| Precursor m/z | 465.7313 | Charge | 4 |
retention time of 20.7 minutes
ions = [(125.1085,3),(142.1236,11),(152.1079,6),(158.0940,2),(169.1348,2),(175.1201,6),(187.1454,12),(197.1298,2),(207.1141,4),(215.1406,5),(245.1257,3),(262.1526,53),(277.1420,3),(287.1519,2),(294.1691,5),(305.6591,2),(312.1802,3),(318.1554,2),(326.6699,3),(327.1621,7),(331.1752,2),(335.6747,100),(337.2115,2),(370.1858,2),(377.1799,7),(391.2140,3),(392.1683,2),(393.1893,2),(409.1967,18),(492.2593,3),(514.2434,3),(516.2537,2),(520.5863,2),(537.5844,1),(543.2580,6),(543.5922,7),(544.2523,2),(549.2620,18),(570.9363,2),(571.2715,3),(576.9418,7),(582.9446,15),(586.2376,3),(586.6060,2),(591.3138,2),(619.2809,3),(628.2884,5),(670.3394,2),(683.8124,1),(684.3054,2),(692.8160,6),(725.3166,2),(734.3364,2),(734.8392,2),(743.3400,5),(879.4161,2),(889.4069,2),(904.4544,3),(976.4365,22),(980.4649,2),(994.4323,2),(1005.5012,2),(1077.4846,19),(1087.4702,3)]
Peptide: LTSFRPAAC[Carbamidomethyl]AN[Deamidated]HRDSR
Confidence in the match: near certain
Next best: none close
Modified residues: carbamidomethylation on C9 and deamidation on N11
Precursor mass error: +5.6 ppm
Explained intensity: 64%
Protein: Beta-crystallin A4 (CRYBA4, P53673)
Protein positions: 91-106
Organism: Homo sapiens
Annotation: 175.1201 y1, 262.1526 y2, 377.1799 y3, 670.3394 y5, 335.6747 y5++, 393.1893 y6++, 1087.4702 y9, 628.2884 y11++, 549.2620 y14+++, 582.9446 y15+++, 215.1406 b2, 158.0940 y1-NH3, 245.1257 y2-NH3, 516.2537 y4-NH3, 326.6699 y5-H2O++, 327.1621 y5-NH3++, 619.2809 y11-H2O++, 197.1298 b2-H2O, 294.1691 b5-H2O++, 187.1454 a2, 391.2140 internal SFR, 409.1967 internal N[Deamidated]HR, 492.2593 internal TSFR

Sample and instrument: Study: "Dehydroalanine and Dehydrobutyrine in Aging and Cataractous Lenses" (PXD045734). The specimen is from Homo sapiens. Recorded for this sample: material: lens fiber cells; extract: urea-insoluble fraction. Protein cleavage by trypsin. Instrument: Q Exactive; fragmentation: HCD.